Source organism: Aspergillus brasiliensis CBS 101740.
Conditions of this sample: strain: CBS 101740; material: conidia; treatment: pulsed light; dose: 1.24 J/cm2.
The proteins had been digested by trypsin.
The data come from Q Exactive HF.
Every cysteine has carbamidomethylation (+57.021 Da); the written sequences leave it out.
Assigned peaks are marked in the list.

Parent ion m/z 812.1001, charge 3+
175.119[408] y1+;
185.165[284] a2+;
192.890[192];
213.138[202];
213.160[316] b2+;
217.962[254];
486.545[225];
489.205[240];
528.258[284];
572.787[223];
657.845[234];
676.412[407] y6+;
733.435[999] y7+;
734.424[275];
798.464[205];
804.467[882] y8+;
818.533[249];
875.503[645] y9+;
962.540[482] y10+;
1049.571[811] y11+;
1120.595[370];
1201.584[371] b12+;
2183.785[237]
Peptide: IVSENNFPTAAGLASSAAGFAALVR
ID confidence: 90%
Precursor mass error: +5.4 ppm
Bonds covered: 9 of 24
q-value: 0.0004
Order taken from the database: I1-V2, S3-G12, L13-A14, F20-V24